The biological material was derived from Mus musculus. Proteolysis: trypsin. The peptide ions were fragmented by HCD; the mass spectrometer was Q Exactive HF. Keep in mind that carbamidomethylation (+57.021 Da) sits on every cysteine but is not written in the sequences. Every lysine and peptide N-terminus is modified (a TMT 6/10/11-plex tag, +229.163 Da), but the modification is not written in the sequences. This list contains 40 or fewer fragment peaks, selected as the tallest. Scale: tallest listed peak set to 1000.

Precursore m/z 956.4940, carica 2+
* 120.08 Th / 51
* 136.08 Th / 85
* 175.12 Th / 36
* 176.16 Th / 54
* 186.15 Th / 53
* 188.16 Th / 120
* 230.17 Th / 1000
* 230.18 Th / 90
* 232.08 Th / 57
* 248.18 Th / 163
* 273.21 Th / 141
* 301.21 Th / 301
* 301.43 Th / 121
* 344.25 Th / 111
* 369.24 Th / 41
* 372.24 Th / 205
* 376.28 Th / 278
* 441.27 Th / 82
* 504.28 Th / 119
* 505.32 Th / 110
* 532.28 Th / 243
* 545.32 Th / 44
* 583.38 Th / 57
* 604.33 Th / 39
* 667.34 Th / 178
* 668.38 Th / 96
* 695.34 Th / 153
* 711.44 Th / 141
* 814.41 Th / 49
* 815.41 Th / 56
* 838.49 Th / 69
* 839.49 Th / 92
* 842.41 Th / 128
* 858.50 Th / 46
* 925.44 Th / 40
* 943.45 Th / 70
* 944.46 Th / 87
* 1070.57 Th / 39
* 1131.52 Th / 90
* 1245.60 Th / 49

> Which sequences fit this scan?
AACYFTMGLYEK
Estimated confidence: high, 99%
Not ruled out: -

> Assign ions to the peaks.
y1 +K = 376.28; y2 +E = 505.32; y3 +Y = 668.38; y5 +GL = 838.49; y7 +TM = 1070.57; b1 +A = 301.21; b2 +A = 372.24; b3 +C = 532.28; b4 +Y = 695.34; b5 +F = 842.41; b6 +T = 943.45; b8 +MG = 1131.52; b6-H2O = 925.44; a1 = 273.21; a2 = 344.25; a3 = 504.28; a4 = 667.34; a5 = 814.41; int(AC) = 232.08; imm F = 120.08; imm Y = 136.08; intact tag = 230.17

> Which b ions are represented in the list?
b1, b2, b3, b4, b5, b6 and b8.

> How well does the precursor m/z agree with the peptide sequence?
Computed m/z 956.4911, giving +3.0 ppm error.

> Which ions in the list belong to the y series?
y1, y2, y3, y5 and y7.

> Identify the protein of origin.
Zinc finger CCCH type containing 7B (Zc3h7b, F8VPP8), residues 89 to 100; it is shared, with other genes numbering 1.